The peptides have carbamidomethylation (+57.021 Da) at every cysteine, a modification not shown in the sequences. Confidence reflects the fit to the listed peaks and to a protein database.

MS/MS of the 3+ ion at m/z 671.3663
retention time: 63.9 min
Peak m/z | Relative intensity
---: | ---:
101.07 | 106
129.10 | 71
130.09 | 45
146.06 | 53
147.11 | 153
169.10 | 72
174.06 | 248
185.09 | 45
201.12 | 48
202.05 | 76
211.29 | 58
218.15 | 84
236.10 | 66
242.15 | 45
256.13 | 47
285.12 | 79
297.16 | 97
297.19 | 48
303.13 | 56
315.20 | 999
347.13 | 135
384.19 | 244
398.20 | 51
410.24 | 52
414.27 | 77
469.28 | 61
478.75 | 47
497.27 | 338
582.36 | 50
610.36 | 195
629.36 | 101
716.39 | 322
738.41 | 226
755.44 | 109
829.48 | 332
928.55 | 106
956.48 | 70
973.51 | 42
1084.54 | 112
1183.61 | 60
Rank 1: SPAQILQW[Dioxidation]QVLSNTVPAK
P(correct): 90%
Also possible: nothing close
Modifications: dioxidation on W8
Error: +1.6 ppm
Bonds covered: 15 of 17
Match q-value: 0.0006
Source protein: Kappa-casein (CSN3, P02668)
Position in protein: 90-107
Protein's organism: Bos taurus
Precursor neutral mass: 2011.077 Da
Peak labels:
- Q immonium, 101.07
- y1-H2O, 129.10
- y1-NH3, 130.09
- y1, 147.11
- internal-PA, 169.10
- b2, 185.09
- y2-NH3, 201.12
- y2, 218.15
- internal-QI, 242.15
- b3, 256.13
- internal-SNT-H2O, 285.12
- internal-PAQ, 297.16
- y3-H2O, 297.19
- internal-SNT, 303.13
- y3, 315.20
- internal-QW[Dioxidation], 347.13
- b4, 384.19
- internal-PAQI, 410.24
- y4, 414.27
- a5, 469.28
- b5, 497.27
- a6, 582.36
- b6, 610.36
- y6, 629.36
- y7, 716.39
- b7, 738.41
- y8, 829.48
- y9, 928.55
- b8, 956.48
- b9, 1084.54
- b10, 1183.61

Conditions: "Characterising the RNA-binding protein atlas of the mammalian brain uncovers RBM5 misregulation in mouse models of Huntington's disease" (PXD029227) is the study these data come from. Source species: Mus musculus. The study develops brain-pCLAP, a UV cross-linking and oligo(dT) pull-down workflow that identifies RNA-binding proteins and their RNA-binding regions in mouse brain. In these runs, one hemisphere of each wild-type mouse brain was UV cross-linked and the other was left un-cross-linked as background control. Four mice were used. Sample details: material: brain hemisphere dissociated cells; genotype: wild type (R6/2 littermate); treatment: not cross-linked; extract: oligo(dT) pull-down of RNA-bound peptides; method: Q Exactive HF, C18 nanoLC, DDA. Digest: trypsin. How were the ions fragmented? By HCD.